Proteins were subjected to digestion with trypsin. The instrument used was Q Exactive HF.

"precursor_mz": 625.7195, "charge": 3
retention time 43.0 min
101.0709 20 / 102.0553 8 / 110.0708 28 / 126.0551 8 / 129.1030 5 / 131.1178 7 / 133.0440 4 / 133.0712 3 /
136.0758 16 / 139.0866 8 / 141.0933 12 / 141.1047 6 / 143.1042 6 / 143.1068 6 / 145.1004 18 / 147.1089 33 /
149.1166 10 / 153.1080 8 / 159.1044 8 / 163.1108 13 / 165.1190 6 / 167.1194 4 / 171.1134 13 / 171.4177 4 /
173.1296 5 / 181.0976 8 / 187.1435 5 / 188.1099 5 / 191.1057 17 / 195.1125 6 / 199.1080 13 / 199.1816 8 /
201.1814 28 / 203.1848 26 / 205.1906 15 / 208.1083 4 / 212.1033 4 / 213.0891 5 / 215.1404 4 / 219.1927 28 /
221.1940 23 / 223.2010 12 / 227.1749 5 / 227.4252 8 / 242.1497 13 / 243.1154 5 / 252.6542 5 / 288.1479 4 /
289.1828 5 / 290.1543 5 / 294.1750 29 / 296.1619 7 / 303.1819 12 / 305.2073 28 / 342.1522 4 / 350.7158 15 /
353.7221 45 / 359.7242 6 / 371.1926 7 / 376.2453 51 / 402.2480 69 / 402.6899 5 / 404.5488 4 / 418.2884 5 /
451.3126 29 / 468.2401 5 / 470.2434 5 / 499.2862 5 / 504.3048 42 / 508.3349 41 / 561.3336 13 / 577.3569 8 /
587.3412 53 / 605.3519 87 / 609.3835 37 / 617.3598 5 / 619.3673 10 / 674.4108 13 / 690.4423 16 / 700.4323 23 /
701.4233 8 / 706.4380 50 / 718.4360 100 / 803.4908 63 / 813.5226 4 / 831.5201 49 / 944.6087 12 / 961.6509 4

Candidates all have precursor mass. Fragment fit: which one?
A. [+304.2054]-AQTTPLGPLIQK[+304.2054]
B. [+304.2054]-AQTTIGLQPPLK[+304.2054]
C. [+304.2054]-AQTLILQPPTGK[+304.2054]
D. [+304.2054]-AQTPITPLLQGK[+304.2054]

[+304.2054]-AQTLILQPPTGK[+304.2054] (C). Tally of matched b and y ions: 4 for A, 4 for B, 13 for C and 5 for D.

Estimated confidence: high
Explained peaks:
b4	718.4360
b3	605.3519
y5^2	402.2480
y5	803.4908
b3-H2O	587.3412
b1	376.2453
y4	706.4380
b5	831.5201
y4^2	353.7221
b2	504.3048
y2	508.3349
y3	609.3835
y1	451.3126
b4-H2O	700.4323
Imm-Q	101.0709
a4	690.4423
internal PT-CO	171.1134
internal LQ	242.1497
internal PT	199.1080
b6	944.6087
internal PT-H2O	181.0976
a3	577.3569
internal PP	195.1125
internal LI	227.1749